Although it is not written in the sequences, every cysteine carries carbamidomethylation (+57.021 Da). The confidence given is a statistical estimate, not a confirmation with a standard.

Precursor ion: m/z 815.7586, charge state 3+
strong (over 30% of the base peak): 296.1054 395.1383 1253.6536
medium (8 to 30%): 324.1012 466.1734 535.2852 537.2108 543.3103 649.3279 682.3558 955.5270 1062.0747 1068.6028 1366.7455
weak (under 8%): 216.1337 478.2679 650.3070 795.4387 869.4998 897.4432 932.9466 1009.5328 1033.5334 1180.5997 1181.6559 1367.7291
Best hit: CYAAAIVDSKIPFDVLFGPAYK, 0.99
Modified residues: only the fixed ones
Formula: C116H173N25O31S
Monoisotopic mass: 2444.2450 Da
Mass error: +3.7 ppm
Intensity explained: 78%
Bonds covered: 11 of 21
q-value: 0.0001
Taxon: Pseudomonas putida
Residues the ladder does not order: C1-Y2, I6-K10, P12-F13, D14-V15, P19-K22
Annotation: internal SK 216.1337, a2 296.1054, b2 324.1012, b3 395.1383, b4 466.1734, y4 478.2679, y5 535.2852, b5 537.2108, y6 682.3558, y7 795.4387, y9 1009.5328, y11 1253.6536, y12 1366.7455

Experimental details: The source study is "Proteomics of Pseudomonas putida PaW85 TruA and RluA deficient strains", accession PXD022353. The sample was obtained from Pseudomonas putida KT2440. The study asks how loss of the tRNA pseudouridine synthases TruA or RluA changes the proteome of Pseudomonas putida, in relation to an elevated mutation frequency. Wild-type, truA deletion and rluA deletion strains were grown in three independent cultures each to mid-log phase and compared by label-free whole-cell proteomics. The sample: strain: PaW85 (KT2440 isogenic); material: whole cells; genotype: truA deletion; medium: M9 glucose + casamino acids; time: mid-log phase. Digested with trypsin. The data come from LTQ Orbitrap XL.